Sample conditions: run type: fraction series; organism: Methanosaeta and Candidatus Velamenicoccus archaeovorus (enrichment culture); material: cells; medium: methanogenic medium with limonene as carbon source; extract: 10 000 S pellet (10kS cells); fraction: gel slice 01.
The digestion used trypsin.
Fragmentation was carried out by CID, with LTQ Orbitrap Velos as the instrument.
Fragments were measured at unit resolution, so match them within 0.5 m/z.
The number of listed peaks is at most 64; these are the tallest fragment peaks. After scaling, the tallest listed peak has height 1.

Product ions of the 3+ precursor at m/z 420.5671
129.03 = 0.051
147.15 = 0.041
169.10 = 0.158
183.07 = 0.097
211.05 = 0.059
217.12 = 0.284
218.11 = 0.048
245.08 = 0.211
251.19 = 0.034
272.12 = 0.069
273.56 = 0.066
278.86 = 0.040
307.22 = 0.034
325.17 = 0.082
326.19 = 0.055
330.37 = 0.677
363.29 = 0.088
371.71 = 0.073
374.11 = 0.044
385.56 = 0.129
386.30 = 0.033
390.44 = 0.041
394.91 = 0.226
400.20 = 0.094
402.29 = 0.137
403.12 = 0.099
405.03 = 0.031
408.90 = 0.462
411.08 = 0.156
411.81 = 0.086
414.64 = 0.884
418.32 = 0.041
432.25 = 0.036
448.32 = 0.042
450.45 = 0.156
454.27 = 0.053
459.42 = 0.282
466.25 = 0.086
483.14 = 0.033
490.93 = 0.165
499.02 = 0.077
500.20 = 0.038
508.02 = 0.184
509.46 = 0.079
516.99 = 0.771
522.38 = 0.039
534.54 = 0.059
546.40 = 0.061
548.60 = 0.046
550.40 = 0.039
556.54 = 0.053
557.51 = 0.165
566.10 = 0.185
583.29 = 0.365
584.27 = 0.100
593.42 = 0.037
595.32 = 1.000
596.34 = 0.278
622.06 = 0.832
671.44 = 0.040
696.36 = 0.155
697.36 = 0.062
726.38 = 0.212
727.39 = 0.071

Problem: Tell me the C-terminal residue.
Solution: Lysine, symbol K.

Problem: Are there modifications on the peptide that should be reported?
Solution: Nope.

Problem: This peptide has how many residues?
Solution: Peptide length = 11 residues.

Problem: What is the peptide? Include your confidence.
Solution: QVDEEIKSLAK
Conf.: very strong

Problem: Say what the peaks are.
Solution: 147.15 y1 +K | 418.32 y4 +SLA | 546.40 y5 +K | 183.07 y5+++ | 330.37 y6++ +I | 394.91 y7++ +E | 459.42 y8++ +E | 516.99 y9++ +D | 400.20 y4-H2O | 450.45 y8-H2O++ | 508.02 y9-H2O++ | 325.17 b3-H2O | 454.27 b4-H2O | 696.36 b6-H2O | 557.51 b10++ or y10-H2O++ | 414.64 precursor-H2O+++ | 697.36 b6-H2O isotope